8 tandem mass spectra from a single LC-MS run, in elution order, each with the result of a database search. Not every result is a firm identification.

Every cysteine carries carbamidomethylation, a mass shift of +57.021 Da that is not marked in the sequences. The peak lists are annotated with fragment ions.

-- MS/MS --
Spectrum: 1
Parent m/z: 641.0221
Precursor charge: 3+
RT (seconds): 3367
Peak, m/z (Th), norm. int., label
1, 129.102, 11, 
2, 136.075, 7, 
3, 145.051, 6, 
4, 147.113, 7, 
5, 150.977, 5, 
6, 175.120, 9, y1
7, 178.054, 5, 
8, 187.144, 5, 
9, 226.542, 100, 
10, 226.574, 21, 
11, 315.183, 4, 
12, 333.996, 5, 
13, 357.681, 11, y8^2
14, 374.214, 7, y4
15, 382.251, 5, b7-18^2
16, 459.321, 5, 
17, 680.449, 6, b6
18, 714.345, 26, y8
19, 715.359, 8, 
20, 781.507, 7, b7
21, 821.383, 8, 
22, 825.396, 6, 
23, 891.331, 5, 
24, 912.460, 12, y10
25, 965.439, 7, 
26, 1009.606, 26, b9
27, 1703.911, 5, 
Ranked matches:
1. RPLTVLTLDPTPAGDGAAR: fairly confident, 90%

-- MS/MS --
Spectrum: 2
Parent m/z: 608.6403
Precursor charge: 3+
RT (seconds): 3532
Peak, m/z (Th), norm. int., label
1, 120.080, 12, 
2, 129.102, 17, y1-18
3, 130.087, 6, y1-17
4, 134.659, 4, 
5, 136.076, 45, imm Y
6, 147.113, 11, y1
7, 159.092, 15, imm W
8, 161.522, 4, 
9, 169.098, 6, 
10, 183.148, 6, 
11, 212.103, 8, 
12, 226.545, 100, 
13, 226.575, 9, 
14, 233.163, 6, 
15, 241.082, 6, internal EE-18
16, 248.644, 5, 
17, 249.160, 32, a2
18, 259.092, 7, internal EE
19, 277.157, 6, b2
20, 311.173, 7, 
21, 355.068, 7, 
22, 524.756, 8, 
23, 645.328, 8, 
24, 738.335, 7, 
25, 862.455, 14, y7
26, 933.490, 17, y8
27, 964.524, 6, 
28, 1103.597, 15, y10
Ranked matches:
1. YIEEWGLATEEDIKK: fairly confident, 90%

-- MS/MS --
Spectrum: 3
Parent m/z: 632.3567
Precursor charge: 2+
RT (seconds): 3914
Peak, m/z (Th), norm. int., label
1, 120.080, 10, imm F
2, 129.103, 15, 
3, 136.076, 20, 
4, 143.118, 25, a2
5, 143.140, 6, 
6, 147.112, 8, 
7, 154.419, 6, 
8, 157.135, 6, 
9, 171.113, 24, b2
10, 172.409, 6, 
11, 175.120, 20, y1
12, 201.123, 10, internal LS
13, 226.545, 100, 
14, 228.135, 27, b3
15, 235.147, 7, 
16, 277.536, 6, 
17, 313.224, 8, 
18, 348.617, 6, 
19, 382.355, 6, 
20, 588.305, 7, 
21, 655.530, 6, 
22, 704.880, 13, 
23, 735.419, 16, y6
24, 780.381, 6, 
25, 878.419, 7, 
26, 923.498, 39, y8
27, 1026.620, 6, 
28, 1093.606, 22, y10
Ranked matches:
1. VAGLSTNVSFLR: fairly confident, 90%

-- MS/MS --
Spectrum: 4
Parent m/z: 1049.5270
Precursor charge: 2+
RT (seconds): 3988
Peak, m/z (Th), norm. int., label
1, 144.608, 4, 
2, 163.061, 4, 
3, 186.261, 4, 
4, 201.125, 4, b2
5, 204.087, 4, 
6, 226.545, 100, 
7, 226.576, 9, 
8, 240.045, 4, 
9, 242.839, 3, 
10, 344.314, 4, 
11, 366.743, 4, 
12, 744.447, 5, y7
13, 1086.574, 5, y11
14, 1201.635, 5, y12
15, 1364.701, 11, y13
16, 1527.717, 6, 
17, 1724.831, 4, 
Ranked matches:
1. TVSSPVYYDGDAVAGQITVR: fairly confident, 90%

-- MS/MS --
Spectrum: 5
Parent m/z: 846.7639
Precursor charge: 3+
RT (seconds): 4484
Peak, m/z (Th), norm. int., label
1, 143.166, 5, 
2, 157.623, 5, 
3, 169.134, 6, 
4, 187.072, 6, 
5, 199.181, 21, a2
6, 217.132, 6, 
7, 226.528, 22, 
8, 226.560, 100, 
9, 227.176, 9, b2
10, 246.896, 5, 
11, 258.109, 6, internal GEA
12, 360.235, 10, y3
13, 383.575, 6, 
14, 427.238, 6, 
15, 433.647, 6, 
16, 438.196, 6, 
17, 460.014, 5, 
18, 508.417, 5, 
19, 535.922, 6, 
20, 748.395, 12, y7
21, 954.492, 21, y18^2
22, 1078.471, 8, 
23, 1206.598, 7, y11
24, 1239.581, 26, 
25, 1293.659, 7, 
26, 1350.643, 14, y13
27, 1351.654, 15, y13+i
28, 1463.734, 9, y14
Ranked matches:
1. ILGEAM[Oxidation]PFSIIGSTEEVTTADGRK: fairly confident, 90%

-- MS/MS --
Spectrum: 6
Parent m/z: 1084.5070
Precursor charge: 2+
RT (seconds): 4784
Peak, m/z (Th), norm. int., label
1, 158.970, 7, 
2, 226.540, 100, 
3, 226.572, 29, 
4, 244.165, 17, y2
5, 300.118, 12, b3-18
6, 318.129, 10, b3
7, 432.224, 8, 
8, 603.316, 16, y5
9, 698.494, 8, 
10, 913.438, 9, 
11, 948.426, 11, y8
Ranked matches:
1. TDTVSLSNMSAISEEPFDPK: tentative, 60%

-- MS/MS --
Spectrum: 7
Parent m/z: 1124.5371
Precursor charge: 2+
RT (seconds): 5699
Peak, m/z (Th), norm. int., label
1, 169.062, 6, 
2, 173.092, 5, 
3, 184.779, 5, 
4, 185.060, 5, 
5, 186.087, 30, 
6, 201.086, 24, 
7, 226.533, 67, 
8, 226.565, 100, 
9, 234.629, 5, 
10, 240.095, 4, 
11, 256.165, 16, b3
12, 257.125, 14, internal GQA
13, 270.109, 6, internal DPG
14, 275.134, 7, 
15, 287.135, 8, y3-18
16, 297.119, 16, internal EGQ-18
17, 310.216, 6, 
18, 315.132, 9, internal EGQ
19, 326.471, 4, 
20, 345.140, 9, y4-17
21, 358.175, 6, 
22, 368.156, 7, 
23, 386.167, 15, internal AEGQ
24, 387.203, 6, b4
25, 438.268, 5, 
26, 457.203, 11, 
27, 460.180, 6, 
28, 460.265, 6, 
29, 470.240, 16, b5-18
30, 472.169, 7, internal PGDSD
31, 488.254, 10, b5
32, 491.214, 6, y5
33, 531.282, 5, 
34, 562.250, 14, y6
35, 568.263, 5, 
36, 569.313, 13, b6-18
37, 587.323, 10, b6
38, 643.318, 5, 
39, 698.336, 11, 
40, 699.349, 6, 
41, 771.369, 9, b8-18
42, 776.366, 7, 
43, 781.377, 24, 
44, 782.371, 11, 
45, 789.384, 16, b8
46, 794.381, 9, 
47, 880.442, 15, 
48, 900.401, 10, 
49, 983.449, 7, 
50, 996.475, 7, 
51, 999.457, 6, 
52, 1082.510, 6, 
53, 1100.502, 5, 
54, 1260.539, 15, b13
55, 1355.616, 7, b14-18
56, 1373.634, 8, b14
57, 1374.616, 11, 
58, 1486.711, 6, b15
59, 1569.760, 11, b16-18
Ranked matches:
1. VGVMTVSDPGDSDLLTVAEGQAS: fairly confident, 90%

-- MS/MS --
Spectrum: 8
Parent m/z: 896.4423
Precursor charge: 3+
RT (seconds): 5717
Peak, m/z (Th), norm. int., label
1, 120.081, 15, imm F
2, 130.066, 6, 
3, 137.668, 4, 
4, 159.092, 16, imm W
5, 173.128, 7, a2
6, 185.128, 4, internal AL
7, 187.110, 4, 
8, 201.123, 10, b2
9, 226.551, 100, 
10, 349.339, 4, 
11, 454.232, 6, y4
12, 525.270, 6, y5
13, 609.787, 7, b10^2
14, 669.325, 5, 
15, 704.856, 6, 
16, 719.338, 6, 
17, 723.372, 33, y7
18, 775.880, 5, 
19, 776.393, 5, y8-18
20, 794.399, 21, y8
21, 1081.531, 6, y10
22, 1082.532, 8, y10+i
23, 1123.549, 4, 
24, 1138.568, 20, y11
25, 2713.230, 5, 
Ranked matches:
1. LSLDDKHFFDFALGWTAPTAGSYK: fairly confident, 90%

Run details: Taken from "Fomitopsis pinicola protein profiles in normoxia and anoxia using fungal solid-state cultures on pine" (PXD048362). Sample source (organism): Fomitopsis pinicola. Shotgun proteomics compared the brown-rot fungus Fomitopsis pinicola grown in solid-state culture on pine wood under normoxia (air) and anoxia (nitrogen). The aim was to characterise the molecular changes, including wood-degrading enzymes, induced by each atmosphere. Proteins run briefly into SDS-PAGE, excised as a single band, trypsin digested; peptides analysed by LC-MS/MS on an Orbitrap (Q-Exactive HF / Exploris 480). Digested with trypsin. The peptides were measured on Orbitrap Exploris 480.